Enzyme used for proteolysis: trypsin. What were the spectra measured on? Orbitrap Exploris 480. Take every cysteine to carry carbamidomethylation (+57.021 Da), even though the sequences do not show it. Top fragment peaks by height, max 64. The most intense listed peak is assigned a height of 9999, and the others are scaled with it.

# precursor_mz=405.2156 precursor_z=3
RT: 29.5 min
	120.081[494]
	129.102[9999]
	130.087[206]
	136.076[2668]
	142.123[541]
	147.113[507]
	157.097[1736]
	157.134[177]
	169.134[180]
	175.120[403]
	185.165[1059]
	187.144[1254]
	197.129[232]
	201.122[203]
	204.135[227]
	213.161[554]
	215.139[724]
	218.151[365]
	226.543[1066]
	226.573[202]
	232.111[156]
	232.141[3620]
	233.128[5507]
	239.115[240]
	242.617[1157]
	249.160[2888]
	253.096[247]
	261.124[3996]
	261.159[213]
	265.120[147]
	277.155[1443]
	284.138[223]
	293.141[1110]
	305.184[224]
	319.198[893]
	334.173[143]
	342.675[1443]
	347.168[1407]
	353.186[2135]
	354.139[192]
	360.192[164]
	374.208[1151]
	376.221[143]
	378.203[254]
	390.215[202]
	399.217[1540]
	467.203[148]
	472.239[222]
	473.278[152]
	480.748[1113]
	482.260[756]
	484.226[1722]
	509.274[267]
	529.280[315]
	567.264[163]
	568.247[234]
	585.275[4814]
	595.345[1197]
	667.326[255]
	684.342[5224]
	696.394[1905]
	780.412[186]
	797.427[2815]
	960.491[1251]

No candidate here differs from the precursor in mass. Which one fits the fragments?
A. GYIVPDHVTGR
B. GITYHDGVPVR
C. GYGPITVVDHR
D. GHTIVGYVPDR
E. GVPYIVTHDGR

E, that is, GVPYIVTHDGR. The matched b and y ions number 5 for A, 2 for B, 1 for C, 1 for D and 15 for E.

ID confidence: 99%
Marked peaks:
* 175.120 = y1
* 232.141 = y2
* 347.168 = y3
* 484.226 = y4
* 242.617 = y4^2
* 585.275 = y5
* 293.141 = y5^2
* 684.342 = y6
* 342.675 = y6^2
* 797.427 = y7
* 399.217 = y7^2
* 960.491 = y8
* 480.748 = y8^2
* 529.280 = y9^2
* 353.186 = y9^3
* 157.097 = b2
* 467.203 = y4-NH3
* 567.264 = y5-H2O
* 568.247 = y5-NH3
* 284.138 = y5-H2O^2
* 390.215 = y7-H2O^2
* 472.239 = y8-NH3^2
* 129.102 = a2
* 169.134 = VP-CO internal
* 185.165 = IV-CO internal
* 197.129 = VP internal
* 201.122 = VT internal
* 213.161 = IV internal
* 233.128 = PY-CO internal
* 239.115 = TH internal
* 249.160 = YI-CO internal
* 253.096 = HD internal
* 261.124 = PY internal
* 277.155 = YI internal
* 354.139 = THD internal
* 360.192 = VPY internal
* 374.208 = PYI internal
* 376.221 = YIV internal
* 473.278 = VPYI internal
* 136.076 = imm Y
Likely co-fragmented peptide: ITLYTAK (2+, m/z 405.24): y1 147.113, b2 215.139, y2 218.151, y3 319.198, y4 482.260, y5 595.345, y6 696.394